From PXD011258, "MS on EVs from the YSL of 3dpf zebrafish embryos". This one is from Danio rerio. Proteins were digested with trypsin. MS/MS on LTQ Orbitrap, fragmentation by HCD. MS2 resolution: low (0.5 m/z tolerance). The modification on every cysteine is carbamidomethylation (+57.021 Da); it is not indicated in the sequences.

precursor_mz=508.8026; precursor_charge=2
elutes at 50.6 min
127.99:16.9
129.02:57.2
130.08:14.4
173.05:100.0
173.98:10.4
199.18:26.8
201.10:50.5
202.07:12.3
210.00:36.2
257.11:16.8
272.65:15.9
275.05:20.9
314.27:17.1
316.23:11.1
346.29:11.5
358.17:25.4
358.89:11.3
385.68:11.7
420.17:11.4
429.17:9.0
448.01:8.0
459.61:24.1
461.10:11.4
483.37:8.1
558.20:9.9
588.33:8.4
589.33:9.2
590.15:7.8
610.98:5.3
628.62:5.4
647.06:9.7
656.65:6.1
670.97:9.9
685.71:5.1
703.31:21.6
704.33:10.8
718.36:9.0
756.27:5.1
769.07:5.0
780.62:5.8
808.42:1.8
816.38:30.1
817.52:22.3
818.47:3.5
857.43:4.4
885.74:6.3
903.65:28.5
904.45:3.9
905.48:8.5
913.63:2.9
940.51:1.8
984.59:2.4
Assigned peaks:
m/z 275.05: y2
m/z 346.29: y3
m/z 461.10: y4
m/z 703.31: y6
m/z 816.38: y7
m/z 903.65: y8
m/z 201.10: b2
m/z 314.27: b3
m/z 129.02: y1-18
m/z 257.11: y2-18
m/z 173.05: a2
m/z 704.33: y6 iso1
m/z 904.45: y8 iso1
Candidate sequences: {"ISLLEDAKK": "99%"}
Calculated monoisotopic mass: 1015.5914 Da
Precursor error: -0.7 ppm
Intensity explained: 48%
Bonds covered: 6 of 8
Measured neutral mass: 1015.591 Da
Residues the ladder does not order: L4-E5